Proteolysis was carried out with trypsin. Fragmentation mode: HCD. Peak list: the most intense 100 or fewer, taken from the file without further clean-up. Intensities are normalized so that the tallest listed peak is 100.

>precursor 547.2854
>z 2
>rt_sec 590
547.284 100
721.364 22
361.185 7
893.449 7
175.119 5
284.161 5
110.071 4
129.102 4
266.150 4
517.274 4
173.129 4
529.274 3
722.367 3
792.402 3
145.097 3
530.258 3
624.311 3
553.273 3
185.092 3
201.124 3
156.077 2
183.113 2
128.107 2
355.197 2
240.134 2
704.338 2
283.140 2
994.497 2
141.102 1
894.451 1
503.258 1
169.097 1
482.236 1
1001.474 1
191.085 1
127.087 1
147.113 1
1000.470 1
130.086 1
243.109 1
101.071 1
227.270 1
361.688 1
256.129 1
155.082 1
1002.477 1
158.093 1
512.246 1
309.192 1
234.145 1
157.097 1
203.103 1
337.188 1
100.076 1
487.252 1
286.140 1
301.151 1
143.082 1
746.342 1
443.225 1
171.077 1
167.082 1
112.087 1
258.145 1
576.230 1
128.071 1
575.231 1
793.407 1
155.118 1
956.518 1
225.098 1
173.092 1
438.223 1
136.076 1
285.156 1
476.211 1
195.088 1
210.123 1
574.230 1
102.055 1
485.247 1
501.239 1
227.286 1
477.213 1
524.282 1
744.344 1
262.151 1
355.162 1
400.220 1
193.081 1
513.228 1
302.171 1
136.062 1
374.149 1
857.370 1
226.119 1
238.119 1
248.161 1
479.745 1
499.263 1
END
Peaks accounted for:
parent²⁺: 547.284
y7: 721.364
y7²⁺: 361.185
y9: 893.449
y1: 175.119
b3-H2O: 284.161
a2: 173.129
y7+i: 722.367
y8: 792.402
internal TA-CO: 145.097
y6: 624.311
y5: 553.273
internal TT-H2O: 185.092
b2: 201.124
b2-H2O: 183.113
b4-H2O: 355.197
internal APA: 240.134
y7-NH3: 704.338
y10: 994.497
internal AP-CO: 141.102
y9+i: 894.451
internal AP: 169.097
y4: 482.236
y7²⁺+i: 361.688
internal TA-H2O: 155.082
y1-NH3: 158.093
internal TT: 203.103
internal AA: 143.082
immonium R-NH3: 112.087
y8+i: 793.407
internal TA: 173.092
y9-H2O²⁺: 438.223
immonium Y: 136.076
b3: 302.171
Candidate sequences:
  VTTAPAAGSYR (99%)
Modifications: none
Chemical formula: C47H76N14O16
Matched intensity: 74%
Bond coverage: 8 of 10
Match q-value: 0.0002